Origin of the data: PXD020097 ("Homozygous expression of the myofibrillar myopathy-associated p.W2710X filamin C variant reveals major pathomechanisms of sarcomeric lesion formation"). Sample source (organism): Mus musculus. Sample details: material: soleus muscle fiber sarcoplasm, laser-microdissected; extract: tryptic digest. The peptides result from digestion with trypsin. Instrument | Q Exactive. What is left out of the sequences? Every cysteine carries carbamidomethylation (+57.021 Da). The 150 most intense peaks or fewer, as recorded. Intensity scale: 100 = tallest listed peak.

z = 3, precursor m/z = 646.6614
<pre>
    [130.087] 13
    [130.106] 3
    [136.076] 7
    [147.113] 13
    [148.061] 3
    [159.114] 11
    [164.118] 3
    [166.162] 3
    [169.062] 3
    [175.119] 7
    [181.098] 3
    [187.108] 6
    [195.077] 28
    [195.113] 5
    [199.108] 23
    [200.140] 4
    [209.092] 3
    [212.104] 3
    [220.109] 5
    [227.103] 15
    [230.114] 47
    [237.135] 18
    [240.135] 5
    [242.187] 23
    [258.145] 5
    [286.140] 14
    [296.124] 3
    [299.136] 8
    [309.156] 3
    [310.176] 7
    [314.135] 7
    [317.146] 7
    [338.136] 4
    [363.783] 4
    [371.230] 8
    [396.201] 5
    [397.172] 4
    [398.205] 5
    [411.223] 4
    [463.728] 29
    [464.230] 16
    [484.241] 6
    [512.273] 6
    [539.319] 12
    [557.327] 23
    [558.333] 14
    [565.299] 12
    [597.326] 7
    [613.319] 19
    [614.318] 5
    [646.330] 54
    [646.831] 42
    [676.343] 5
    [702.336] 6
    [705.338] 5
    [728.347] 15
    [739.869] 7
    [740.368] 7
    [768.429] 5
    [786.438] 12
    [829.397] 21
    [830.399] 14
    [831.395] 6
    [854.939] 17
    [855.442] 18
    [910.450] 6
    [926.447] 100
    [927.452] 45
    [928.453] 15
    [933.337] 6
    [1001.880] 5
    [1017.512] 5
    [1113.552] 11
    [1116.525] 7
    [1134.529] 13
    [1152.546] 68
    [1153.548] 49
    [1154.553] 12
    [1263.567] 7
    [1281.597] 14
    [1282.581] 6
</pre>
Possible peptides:
#1 TQSVLKEPEPTDTTTYK | 99%
Modifications: none
Calculated monoisotopic mass: 1936.9630 Da
Mass error: -0.3 ppm
Share of listed intensity explained: 68%
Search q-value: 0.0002
Taxon: Mus musculus
Stretches of unproven order: T1-Q2, V4-L5, P8-E9
Labelled peaks:
* 147.11 = y1+
* 310.18 = y2+
* 411.22 = y3+
* 512.27 = y4+
* 613.32 = y5+
* 728.35 = y6+
* 829.40 = y7+
* 926.45 = y8+
* 463.73 = y8++
* 1152.55 = y10+
* 1281.60 = y11+
* 705.34 = y12++
* 854.94 = y15++
* 230.11 = b2+
* 317.15 = b3+
* 786.44 = b7+
* 130.09 = y1-NH3+
* 1134.53 = y10-H2O+
* 1263.57 = y11-H2O+
* 910.45 = y16-NH3++
* 212.10 = b2-H2O+
* 299.14 = b3-H2O+
* 398.21 = b4-H2O+
* 768.43 = b7-H2O+
* 159.11 = internal-SV-CO
* 181.10 = internal-PT-H2O
* 187.11 = internal-SV
* 199.11 = internal-PT
* 209.09 = internal-EP-H2O
* 227.10 = internal-EP
* 240.14 = internal-KE-H2O
* 242.19 = internal-LK
* 258.15 = internal-KE
* 296.12 = internal-PTD-H2O
* 314.14 = internal-PTD
* 371.23 = internal-LKE
* 484.24 = internal-KEPE
* 136.08 = Imm-Y
* 464.23 = y8++ iso1
* 614.32 = y5+ iso1
* 830.40 = y7+ iso1
* 855.44 = y15++ iso1
* 927.45 = y8+ iso1
* 928.45 = y8+ iso2
* 1153.55 = y10+ iso1
* 1154.55 = y10+ iso2